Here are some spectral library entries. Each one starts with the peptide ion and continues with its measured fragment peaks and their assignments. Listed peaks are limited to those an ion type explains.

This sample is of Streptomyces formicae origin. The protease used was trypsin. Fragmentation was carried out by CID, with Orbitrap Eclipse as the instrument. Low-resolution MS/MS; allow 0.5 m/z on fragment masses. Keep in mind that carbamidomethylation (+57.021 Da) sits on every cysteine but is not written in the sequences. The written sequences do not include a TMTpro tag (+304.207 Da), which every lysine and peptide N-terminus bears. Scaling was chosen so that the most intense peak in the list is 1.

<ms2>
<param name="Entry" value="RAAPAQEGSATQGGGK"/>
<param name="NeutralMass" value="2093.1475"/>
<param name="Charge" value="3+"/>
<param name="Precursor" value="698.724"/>
<peaks>
<ion mz="451.32" intensity="0.08" label="y1"/>
<ion mz="508.34" intensity="0.11" label="y2"/>
<ion mz="514.76" intensity="0.13" label="b7^2"/>
<ion mz="543.28" intensity="0.04" label="b8^2"/>
<ion mz="565.34" intensity="0.22" label="y3"/>
<ion mz="586.77" intensity="0.12" label="b9^2"/>
<ion mz="603.37" intensity="0.07" label="b3"/>
<ion mz="622.43" intensity="1.00" label="y4 or b10^2"/>
<ion mz="662.73" intensity="0.12" label="y11^2"/>
<ion mz="672.87" intensity="0.26" label="b11^2"/>
<ion mz="727.86" intensity="0.17" label="b12-H2O^2"/>
<ion mz="733.45" intensity="0.10" label="y5-NH3"/>
<ion mz="736.89" intensity="0.31" label="b12^2"/>
<ion mz="750.38" intensity="0.11" label="y5"/>
<ion mz="765.37" intensity="0.20" label="b13^2"/>
<ion mz="794.04" intensity="0.13" label="b14^2"/>
<ion mz="822.38" intensity="0.04" label="b15^2"/>
<ion mz="851.53" intensity="0.14" label="y6"/>
<ion mz="852.45" intensity="0.05" label="y6+i"/>
<ion mz="1028.54" intensity="0.05" label="b7"/>
<ion mz="1066.51" intensity="0.06" label="y9"/>
<ion mz="1243.67" intensity="0.06" label="b10"/>
</peaks>
</ms2>
Confidence: secure, 99%

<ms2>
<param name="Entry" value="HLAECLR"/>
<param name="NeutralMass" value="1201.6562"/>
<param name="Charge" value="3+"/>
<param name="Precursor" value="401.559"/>
<peaks>
<ion mz="157.07" intensity="0.02" label="y1-H2O"/>
<ion mz="175.04" intensity="0.04" label="y1"/>
<ion mz="221.63" intensity="0.21" label="b1^2"/>
<ion mz="278.15" intensity="0.36" label="b2^2"/>
<ion mz="288.19" intensity="0.02" label="y2"/>
<ion mz="313.67" intensity="0.29" label="b3^2"/>
<ion mz="378.20" intensity="0.10" label="b4^2"/>
<ion mz="381.31" intensity="0.30" label="y6^2"/>
<ion mz="395.88" intensity="0.13" label="precursor-H2O^3"/>
<ion mz="414.28" intensity="0.04" label="a1"/>
<ion mz="442.26" intensity="1.00" label="b1"/>
<ion mz="443.19" intensity="0.09" label="b1+i"/>
<ion mz="448.25" intensity="0.11" label="y3"/>
<ion mz="458.23" intensity="0.04" label="b5^2"/>
<ion mz="514.81" intensity="0.03" label="b6^2"/>
<ion mz="555.35" intensity="0.03" label="b2"/>
<ion mz="577.28" intensity="0.53" label="y4"/>
<ion mz="578.21" intensity="0.10" label="y4+i"/>
<ion mz="648.31" intensity="0.52" label="y5"/>
<ion mz="649.25" intensity="0.15" label="y5+i"/>
<ion mz="761.39" intensity="0.07" label="y6"/>
</peaks>
</ms2>
Confidence: secure, 99%

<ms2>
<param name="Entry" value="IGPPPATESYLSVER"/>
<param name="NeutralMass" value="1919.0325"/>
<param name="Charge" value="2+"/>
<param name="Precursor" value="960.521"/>
<peaks>
<ion mz="390.26" intensity="0.44" label="a1"/>
<ion mz="418.30" intensity="1.00" label="b1"/>
<ion mz="419.21" intensity="0.13" label="b1+i"/>
<ion mz="475.30" intensity="0.66" label="b2"/>
<ion mz="476.28" intensity="0.20" label="b2+i"/>
<ion mz="837.42" intensity="0.11" label="b6"/>
<ion mz="853.43" intensity="0.20" label="y7"/>
<ion mz="1067.55" intensity="0.15" label="b8"/>
<ion mz="1083.62" intensity="0.09" label="y9"/>
<ion mz="1251.55" intensity="0.13" label="y11"/>
<ion mz="1348.74" intensity="0.12" label="y12"/>
<ion mz="1428.69" intensity="0.11" label="y13-NH3"/>
<ion mz="1445.71" intensity="0.40" label="y13"/>
<ion mz="1485.67" intensity="0.09" label="y14-NH3"/>
<ion mz="1502.70" intensity="0.89" label="y14"/>
</peaks>
</ms2>
Confidence: secure, 99%